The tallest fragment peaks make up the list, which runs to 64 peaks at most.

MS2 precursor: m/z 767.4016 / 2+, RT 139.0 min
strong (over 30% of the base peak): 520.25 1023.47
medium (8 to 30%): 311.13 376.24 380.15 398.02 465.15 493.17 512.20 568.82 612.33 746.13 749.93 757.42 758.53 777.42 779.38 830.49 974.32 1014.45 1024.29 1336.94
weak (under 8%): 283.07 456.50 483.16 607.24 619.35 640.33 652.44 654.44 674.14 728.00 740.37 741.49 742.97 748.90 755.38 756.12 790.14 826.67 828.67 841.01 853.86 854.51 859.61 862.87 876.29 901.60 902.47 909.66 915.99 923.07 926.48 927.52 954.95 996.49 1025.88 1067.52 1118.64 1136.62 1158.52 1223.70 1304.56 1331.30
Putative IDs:
1. YFSLPFC[+57.0215]VGSK[+229.1629] (prob. 0.99)
Mods: carbamidomethylation on C7 and a TMT 6/10/11-plex tag on K11; Elemental formula: C70[13C]4H109N14[15N]O18S; Calculated monoisotopic mass: 1532.7900 Da; Precursor mass error: -0.9 ppm; Backbone bonds with an ion: 8 of 10; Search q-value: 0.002; Taxon: Homo sapiens; Observed mass: 1532.789 Da
Explained peaks:
y7 1023.47
y3 520.25
y7^2 512.20
b3-18 380.15
b4-18 493.17
y8^2 568.82
y9^2 612.33
y5 779.38
b3 398.02
y7 iso1 1024.29
b8 1014.45
y1 376.24
b2 311.13
a2 283.07
y6 926.48
y4 619.35
b8-18 996.49
y8-18 1118.64
a4 483.16
y6 iso1 927.52
y9 1223.70
b6 755.38
y8 1136.62
b10 1158.52

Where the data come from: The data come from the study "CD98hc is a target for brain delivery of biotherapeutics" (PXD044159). The sample analysed here came from Homo sapiens. Proteins were proteolysed with trypsin. The instrument was Orbitrap Fusion, and the fragmentation method was CID. Fragment tolerance: 0.5 m/z.